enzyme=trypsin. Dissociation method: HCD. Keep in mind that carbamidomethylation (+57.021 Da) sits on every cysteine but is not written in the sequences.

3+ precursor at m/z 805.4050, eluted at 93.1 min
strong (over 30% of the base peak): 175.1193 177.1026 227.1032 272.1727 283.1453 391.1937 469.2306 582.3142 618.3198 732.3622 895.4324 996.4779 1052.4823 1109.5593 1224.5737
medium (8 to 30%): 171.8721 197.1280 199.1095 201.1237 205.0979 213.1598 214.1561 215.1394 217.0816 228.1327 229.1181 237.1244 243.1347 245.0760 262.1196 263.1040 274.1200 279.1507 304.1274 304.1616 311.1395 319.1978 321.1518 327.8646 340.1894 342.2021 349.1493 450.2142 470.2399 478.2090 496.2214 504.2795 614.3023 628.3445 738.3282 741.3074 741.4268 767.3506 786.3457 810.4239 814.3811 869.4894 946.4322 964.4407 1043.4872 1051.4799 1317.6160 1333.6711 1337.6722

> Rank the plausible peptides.
GFGSFPELEILDLTYNNLSER 99%

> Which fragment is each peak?
175.1193 -> y(1) | 177.1026 -> a(2) | 197.1280 -> internal-LT-H2O | 199.1095 -> internal-PE-CO | 201.1237 -> internal-LS | 205.0979 -> b(2) | 215.1394 -> internal-LT | 217.0816 -> internal-SE | 227.1032 -> internal-PE | 228.1327 -> internal-NL | 229.1181 -> internal-LD | 243.1347 -> internal-EL | 262.1196 -> b(3) | 304.1616 -> y(2) | 340.1894 -> internal-PEL | 342.2021 -> internal-ILD | 349.1493 -> b(4) | 391.1937 -> y(3) | 469.2306 -> internal-PELE | 478.2090 -> b(5)-H2O | 496.2214 -> b(5) | 504.2795 -> y(4) | 582.3142 -> internal-PELEI | 618.3198 -> y(5) | 732.3622 -> y(6) | 895.4324 -> y(7) | 946.4322 -> b(9)-H2O | 964.4407 -> b(9) | 996.4779 -> y(8) | 1109.5593 -> y(9) | 1224.5737 -> y(10) | 1337.6722 -> y(11)

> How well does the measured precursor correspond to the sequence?
The calculated m/z is 805.4007, so the error is +5.4 ppm.

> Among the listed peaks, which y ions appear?
y1, y2, y3, y4, y5, y6, y7, y8, y9, y10 and y11.